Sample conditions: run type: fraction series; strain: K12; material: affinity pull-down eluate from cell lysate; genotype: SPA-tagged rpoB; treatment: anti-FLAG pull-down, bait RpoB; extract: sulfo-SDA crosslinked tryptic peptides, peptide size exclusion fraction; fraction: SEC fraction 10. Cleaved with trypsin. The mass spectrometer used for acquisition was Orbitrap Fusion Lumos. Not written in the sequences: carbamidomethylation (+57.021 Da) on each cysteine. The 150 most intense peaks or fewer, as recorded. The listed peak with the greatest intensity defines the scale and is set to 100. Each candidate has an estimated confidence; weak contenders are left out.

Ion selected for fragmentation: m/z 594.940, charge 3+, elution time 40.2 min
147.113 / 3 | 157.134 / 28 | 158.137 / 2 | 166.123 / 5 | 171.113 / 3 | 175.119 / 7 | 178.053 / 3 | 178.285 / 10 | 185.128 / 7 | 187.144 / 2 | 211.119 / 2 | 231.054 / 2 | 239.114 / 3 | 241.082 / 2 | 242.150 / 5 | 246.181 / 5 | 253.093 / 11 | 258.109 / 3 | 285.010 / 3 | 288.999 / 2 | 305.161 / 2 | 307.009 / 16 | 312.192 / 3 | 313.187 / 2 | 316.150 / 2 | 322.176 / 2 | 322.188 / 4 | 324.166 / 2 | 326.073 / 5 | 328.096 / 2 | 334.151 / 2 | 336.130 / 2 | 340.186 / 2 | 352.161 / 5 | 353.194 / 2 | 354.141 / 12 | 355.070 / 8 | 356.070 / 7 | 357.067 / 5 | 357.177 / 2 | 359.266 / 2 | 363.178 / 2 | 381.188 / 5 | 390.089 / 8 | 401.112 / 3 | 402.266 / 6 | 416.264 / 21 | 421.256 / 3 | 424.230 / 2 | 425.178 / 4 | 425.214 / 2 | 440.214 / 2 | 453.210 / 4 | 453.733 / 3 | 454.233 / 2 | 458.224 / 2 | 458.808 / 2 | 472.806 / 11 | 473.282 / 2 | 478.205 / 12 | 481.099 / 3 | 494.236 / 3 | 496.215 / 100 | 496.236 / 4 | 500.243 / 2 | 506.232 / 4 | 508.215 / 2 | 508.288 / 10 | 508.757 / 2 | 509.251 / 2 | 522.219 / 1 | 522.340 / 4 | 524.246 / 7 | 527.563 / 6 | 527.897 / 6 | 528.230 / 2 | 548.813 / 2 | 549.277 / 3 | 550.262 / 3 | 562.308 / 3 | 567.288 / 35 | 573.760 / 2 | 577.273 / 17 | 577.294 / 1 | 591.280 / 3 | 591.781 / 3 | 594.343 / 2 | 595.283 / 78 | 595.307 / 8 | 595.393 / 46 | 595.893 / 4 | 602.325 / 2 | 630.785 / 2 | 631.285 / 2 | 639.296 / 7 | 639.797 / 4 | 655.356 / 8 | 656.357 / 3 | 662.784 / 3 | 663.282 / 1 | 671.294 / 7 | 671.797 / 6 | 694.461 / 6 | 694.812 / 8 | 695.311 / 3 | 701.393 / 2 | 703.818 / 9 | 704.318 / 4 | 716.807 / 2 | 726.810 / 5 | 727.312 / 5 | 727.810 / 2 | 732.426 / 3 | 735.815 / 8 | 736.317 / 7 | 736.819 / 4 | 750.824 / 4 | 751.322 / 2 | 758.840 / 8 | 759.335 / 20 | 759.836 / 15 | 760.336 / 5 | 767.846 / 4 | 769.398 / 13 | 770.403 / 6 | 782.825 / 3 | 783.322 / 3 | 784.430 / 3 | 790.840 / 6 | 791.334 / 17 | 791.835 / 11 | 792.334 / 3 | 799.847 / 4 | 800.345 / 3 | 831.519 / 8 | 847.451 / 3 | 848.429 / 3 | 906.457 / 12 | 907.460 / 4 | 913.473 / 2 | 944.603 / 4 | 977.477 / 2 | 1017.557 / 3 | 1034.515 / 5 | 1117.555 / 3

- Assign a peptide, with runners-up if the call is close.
  ALQECM(ox)QHNFSVFR
How sure: very strong

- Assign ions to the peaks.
  a2	157.13
a2 iso1	158.14
y1	175.12
b2	185.13
y2-NH3	305.16
b3	313.19
y2	322.19
y3	421.26
y7(2+)	453.73
y7(2+) iso1	454.23
y4	508.29
y8-H2O(2+)	508.76
y8-NH3(2+)	509.25
y9(2+)	591.28
y9(2+) iso1	591.78
y10-CH4SO(2+)	639.30
y10-CH4SO(2+) iso1	639.80
y5	655.36
y5 iso1	656.36
y10-NH3(2+)	662.78
y10-NH3(2+) iso1	663.28
y10(2+)	671.29
y10(2+) iso1	671.80
y11-CH4SO(2+)	703.82
y11-CH4SO(2+) iso1	704.32
y11-H2O(2+)	726.81
y11-H2O(2+) iso1	727.31
y11-H2O(2+) iso2	727.81
y11(2+)	735.82
y11(2+) iso1	736.32
y11(2+) iso2	736.82
y12-CH4SO(2+)	767.85
y6	769.40
y6 iso1	770.40
y12-H2O(2+)	790.84
y12-NH3(2+)	791.33
y12-NH3(2+) iso1	791.84
y12-NH3(2+) iso2	792.33
y12(2+)	799.85
y12(2+) iso1	800.35
y7	906.46
y7 iso1	907.46
y8	1034.52
y9-CH4SO	1117.56

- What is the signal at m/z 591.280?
  m/z 591.280: y9(2+), the last 9 residues (MQHNFSVFR), charge 2+.

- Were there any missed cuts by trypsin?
  None were missed.

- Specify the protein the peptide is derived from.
  Succinate dehydrogenase flavoprotein subunit (sdhA, P0AC43), residues 462 to 475.